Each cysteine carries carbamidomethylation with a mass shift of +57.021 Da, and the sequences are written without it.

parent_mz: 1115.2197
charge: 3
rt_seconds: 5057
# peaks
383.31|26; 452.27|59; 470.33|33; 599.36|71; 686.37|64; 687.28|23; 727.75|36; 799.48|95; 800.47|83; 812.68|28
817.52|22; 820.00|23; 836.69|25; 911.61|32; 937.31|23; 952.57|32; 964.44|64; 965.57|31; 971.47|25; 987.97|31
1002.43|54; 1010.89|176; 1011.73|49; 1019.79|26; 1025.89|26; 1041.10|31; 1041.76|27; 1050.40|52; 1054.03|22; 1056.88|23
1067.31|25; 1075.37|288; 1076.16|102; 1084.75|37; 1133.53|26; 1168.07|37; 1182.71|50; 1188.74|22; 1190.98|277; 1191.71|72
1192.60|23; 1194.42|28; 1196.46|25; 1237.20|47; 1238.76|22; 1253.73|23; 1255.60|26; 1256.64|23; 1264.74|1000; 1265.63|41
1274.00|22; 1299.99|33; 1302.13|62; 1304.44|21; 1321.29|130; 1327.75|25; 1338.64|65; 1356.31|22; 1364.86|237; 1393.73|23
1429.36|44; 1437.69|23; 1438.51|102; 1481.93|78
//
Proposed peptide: [Formyl]-LQLSFSIFCAEPATLLADTPVNDGAWHSVR 35%
Peaks accounted for:
ion	m/z
y12	1338.64
y19++	1010.89
y20++	1075.37
y22++	1190.98
y26++	1437.69
b3	383.31
b4	470.33
b7	817.52
b8	964.44
b19++	1054.03
b4-H2O	452.27
b5-H2O	599.36
b6-H2O	686.37
b7-H2O	799.48
b8 13C	965.57

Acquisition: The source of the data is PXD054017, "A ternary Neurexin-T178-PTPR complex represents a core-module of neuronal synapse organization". The study covers Mus musculus and Rattus norvegicus. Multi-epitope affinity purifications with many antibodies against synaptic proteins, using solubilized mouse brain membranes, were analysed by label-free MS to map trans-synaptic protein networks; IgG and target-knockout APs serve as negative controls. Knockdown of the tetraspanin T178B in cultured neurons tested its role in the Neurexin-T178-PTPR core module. Protease: trypsin. For these spectra the fragmentation method was CID. Fragment masses are of low resolution, good to about 0.5 m/z.